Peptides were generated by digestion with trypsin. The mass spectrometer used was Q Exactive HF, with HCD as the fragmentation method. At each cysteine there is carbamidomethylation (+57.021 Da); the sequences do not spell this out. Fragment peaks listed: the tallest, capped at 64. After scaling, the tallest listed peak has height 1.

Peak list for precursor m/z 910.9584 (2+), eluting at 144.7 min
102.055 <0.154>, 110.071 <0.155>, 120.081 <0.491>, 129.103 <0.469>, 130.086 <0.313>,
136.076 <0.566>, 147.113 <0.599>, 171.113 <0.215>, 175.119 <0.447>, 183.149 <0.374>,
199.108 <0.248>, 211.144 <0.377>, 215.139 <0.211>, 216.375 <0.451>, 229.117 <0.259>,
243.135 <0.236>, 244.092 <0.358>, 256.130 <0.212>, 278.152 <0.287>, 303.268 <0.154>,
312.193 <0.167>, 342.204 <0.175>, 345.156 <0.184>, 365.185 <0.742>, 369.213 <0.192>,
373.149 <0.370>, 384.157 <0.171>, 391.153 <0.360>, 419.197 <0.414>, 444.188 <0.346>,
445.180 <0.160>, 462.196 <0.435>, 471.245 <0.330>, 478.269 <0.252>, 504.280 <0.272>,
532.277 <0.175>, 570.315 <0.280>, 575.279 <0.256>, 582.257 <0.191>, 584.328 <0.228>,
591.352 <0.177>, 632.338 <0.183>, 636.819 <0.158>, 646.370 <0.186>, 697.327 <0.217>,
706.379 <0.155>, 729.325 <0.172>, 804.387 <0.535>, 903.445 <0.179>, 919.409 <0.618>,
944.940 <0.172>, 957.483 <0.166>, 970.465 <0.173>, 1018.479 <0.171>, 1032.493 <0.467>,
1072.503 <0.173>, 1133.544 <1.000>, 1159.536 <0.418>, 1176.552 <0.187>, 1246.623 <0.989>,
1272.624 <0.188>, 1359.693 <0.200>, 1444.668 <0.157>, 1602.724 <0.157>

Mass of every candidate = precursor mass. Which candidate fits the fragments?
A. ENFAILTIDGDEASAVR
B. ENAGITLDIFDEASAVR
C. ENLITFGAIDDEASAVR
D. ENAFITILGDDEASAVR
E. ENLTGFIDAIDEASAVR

ENFAILTIDGDEASAVR (A). Tally of matched b and y ions: 11 for A, 3 for B, 3 for C, 9 for D and 3 for E.

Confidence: near certain
Explained peaks: a1 at 102.06; immonium F at 120.08; y1 at 175.12; b2 at 244.09; b3-18 at 373.15; b4-18 at 444.19; b4-17 at 445.18; b4 at 462.20; b5 at 575.28; y6 at 632.34; y8 at 804.39; y9 at 919.41; y10 at 1032.49; y11 at 1133.54; y12 at 1246.62; y13 at 1359.69